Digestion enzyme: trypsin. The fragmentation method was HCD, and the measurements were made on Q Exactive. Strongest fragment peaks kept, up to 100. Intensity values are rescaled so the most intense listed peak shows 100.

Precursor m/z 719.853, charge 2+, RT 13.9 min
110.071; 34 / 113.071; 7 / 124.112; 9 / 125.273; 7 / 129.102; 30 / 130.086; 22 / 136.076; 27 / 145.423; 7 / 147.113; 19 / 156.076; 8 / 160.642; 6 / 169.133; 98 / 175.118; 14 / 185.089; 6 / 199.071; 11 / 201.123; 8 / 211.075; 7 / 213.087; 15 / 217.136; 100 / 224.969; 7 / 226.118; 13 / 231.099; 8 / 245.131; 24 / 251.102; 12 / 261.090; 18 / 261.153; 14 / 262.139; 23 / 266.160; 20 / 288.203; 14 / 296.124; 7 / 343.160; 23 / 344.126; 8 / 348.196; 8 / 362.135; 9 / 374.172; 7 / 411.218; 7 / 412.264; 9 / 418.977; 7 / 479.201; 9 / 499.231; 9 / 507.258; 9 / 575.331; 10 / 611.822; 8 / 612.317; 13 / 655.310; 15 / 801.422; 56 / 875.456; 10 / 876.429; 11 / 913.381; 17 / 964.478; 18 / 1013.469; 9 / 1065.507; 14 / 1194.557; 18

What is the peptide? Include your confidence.
LMETYPEYHKK
Estimated probability: 0.99

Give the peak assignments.
mz,ion
147.113,y1
412.264,y3
575.331,y4
801.422,y6
964.478,y7
1194.557,y9
245.131,b2
374.172,b3
129.102,y1-H2O
130.086,y1-NH3
217.136,a2
344.126,internal-MET-H2O
362.135,internal-MET
110.071,imm. H
136.076,imm. Y

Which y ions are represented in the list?
y1, y3, y4, y6, y7 and y9.

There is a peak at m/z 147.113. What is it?
The peak at m/z 147.113 is the ion y1, which here means the last residue (K), charge 1+.

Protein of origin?
Larval serum protein 2 (Lsp2, Q24388), residues 423 to 433.

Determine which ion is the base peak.
mz=217.136; ion=a2; description=the first 2 residues (LM), charge 1+, minus CO